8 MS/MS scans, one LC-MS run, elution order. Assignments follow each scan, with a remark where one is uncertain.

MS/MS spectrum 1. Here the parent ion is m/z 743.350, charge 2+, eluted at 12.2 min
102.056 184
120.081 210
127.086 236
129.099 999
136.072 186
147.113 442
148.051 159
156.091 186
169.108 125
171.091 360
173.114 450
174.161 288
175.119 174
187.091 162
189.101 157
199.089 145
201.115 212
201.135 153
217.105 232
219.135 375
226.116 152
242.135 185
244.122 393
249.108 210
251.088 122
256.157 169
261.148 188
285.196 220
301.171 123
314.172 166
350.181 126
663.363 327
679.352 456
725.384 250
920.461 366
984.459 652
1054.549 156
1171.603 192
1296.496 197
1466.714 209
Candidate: no reliable match

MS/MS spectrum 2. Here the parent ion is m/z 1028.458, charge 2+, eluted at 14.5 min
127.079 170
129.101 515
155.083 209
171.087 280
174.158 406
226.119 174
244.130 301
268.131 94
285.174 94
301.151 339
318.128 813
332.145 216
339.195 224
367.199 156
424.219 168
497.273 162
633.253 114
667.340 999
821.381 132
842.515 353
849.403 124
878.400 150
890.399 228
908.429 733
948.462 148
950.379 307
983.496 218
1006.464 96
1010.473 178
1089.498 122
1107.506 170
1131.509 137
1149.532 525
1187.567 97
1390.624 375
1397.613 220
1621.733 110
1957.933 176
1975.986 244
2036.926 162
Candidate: no confident match

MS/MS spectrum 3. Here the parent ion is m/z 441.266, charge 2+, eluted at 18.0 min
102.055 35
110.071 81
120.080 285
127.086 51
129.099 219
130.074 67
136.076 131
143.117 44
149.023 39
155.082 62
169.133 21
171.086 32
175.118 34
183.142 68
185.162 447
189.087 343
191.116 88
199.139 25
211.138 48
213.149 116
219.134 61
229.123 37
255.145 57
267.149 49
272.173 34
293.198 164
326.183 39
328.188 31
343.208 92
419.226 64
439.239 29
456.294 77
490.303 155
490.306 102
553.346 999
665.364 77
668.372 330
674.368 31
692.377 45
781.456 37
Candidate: no confident match

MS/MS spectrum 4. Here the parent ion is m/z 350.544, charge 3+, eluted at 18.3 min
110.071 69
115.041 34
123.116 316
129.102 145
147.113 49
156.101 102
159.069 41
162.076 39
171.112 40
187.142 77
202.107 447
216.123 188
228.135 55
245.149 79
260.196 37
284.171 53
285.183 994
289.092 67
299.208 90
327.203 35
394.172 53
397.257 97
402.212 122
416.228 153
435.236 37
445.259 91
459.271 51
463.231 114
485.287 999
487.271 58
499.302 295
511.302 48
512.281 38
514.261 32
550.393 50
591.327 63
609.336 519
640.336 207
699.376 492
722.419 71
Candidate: no confident match

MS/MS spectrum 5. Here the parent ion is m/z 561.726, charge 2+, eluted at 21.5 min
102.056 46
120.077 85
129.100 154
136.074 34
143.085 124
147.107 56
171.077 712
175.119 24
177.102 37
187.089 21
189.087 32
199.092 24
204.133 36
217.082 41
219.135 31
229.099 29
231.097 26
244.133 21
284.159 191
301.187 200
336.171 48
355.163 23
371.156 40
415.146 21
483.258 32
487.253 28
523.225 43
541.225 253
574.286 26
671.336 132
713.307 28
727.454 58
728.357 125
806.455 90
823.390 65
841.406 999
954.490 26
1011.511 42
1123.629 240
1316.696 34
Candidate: unknown

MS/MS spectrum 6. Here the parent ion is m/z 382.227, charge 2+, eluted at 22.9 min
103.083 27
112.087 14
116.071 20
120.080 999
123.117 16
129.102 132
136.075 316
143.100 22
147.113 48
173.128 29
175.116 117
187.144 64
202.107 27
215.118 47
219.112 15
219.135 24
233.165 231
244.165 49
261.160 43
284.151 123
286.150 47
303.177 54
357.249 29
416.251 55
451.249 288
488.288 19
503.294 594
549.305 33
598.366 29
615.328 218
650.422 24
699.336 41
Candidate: no confident match

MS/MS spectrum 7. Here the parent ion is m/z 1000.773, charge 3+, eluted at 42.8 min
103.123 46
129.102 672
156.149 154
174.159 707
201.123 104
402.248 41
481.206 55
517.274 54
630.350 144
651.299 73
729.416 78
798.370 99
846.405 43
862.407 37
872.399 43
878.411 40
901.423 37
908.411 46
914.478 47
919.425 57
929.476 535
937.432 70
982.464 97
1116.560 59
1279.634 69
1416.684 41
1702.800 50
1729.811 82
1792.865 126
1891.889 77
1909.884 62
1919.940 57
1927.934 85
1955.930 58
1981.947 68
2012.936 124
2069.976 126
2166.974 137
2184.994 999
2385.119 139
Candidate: none found

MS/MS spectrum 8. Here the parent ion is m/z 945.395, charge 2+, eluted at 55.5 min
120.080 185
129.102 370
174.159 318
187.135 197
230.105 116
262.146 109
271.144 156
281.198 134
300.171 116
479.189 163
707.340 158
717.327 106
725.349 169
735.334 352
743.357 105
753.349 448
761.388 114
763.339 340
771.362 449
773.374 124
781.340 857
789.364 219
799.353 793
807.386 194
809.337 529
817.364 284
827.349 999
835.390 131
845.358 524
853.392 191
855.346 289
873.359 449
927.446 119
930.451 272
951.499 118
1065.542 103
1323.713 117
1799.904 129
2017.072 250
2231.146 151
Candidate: unidentified

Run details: Proteolytic enzyme: trypsin.